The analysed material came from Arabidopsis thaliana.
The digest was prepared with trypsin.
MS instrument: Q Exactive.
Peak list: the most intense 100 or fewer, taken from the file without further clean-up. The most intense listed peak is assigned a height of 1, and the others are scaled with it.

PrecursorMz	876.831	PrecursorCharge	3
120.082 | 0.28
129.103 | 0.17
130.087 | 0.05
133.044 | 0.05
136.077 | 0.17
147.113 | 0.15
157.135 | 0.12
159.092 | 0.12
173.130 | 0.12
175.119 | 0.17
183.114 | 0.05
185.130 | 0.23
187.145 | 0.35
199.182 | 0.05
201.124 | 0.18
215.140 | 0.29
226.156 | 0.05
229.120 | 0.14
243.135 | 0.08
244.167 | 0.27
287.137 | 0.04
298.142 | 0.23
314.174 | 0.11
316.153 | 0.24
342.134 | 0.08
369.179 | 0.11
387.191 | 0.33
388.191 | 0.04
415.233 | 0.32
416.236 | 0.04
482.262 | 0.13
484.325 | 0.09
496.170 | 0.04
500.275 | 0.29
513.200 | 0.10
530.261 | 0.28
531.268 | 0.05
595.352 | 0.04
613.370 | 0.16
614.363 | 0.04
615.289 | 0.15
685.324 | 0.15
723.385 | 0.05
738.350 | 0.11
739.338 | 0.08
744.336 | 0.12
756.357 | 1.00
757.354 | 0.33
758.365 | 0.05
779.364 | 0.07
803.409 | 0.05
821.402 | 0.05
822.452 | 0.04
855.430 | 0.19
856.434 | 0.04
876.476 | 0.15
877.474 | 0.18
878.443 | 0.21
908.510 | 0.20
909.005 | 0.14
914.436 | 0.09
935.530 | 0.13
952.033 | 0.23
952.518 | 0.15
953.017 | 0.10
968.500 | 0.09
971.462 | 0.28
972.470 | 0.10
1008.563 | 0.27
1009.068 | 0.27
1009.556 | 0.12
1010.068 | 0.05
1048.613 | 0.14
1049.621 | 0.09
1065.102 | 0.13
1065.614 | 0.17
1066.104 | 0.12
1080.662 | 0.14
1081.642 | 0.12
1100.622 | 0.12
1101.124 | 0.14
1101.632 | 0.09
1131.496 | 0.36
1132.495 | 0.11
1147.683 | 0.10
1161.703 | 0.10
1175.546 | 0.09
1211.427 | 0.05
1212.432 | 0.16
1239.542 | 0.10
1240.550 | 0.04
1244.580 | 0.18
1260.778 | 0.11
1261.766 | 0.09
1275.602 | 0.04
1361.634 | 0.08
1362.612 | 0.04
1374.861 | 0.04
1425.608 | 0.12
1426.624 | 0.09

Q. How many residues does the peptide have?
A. 25 residues long.

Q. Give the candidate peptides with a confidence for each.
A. IDSLAIISPGRPDIVLLVPEN[Deamidated]GNPK, probability 0.98

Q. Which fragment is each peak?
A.
- y7, 756.357
- y7 isotope, 757.354
- int DSLA, 387.191
- y4, 415.233
- b5, 500.275
- y5, 530.261
- y19++, 1008.563
- y19++ isotope, 1009.068
- y2, 244.167
- b3, 316.153
- y18++, 952.033
- b3-H2O, 298.142
- y17++, 908.510
- y8, 855.430
- a2, 201.124
- y1-H2O, 129.103
- b6, 613.370
- y1, 147.113
- b2, 229.120
- y17++ isotope, 909.005
- y21++ isotope, 1101.124
- y20++, 1065.102
- b5-H2O, 482.262
- y21++, 1100.622
- y7-H2O, 738.350
- int PEN[Deamidated]GN, 513.200
- y21++ 2nd isotope, 1101.632
- y9, 968.500
- y7-NH3, 739.338
- int PEN[Deamidated], 342.134
- y1-NH3, 130.087
- y5 isotope, 531.268
- y2-H2O, 226.156
- y4 isotope, 416.236
- y15-H2O++, 822.452
- y8 isotope, 856.434
- int DSLA isotope, 388.191
- b6-H2O, 595.352

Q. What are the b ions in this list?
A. b2, b3, b5 and b6.

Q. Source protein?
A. Rho GDP-dissociation inhibitor 1 (GDI1, Q9SFC6), residues 109 to 133; the same sequence is also encoded elsewhere (other genes: 1).